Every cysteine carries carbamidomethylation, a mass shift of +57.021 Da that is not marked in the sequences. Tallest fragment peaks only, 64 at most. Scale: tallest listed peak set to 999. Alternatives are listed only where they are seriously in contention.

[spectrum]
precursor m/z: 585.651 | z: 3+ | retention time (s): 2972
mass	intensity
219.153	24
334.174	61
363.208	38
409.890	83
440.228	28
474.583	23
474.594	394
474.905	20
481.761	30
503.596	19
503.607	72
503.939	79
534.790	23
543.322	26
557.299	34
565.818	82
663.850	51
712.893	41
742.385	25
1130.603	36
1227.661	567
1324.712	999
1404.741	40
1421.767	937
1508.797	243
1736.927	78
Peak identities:
- y5, 543.32
- y9^2, 481.76
- y11, 1130.60
- y11^2, 565.82
- y12, 1227.66
- y13, 1324.71
- y14, 1421.77
- y14^3, 474.59
- y15, 1508.80
- y15^3, 503.61
- b3, 334.17
- y11-NH3^2, 557.30
- y14-NH3, 1404.74
- a2, 219.15
- y15^3 13C, 503.94
Top hit: FVSPPPPAPANHGPLTR [fairly confident]
Theoretical neutral mass: 1753.9264 Da
Bond coverage: 7 of 16

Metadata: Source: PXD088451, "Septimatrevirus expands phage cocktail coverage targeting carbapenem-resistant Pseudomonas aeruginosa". Proteolytic enzyme: trypsin. The instrument used was timsTOF HT.